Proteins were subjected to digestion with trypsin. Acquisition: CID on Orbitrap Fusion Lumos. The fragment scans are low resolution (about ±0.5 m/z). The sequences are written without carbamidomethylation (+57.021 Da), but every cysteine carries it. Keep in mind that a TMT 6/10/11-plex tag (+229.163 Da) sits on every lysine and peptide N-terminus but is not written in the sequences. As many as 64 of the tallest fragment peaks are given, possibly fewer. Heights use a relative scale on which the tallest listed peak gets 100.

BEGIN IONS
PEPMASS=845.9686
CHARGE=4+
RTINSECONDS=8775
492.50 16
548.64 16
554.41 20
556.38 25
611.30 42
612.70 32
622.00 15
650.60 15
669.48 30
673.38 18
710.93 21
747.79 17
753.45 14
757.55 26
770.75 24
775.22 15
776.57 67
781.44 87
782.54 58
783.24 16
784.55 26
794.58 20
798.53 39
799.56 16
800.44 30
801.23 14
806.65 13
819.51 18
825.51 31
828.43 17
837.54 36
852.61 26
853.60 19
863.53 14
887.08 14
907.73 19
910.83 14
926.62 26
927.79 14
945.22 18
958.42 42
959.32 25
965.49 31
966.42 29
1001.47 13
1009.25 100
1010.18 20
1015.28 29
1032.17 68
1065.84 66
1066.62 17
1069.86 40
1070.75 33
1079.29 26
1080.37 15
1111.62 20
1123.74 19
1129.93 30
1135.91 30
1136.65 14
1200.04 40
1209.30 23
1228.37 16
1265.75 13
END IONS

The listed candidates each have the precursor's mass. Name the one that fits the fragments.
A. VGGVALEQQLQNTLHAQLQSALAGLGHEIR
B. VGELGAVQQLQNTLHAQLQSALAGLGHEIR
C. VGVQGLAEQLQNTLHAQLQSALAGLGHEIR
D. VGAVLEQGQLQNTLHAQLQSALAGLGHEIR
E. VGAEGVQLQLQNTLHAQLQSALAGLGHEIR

It's D: VGAVLEQGQLQNTLHAQLQSALAGLGHEIR. Matching b and y ions: 22 for A, 22 for B, 24 for C, 28 for D and 23 for E.

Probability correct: 0.99
Peak labels:
y4 554.41
b4 556.38
y5 611.30
b5 669.48
y7 781.44
b6 798.53
b6 isotope 799.56
y22^3 800.44
y8 852.61
y17^2 907.73
b7 926.62
b7 isotope 927.79
b16^2 945.22
y18^2 958.42
y9 965.49
b17^2 1009.25
y19^2 1015.28
b28^3 1032.17
b18^2 1065.84
b29^3 1069.86
y20^2 1079.29
b9 1111.62
y11 1123.74
b19^2 1129.93
y21^2 1135.91
y23^2 1228.37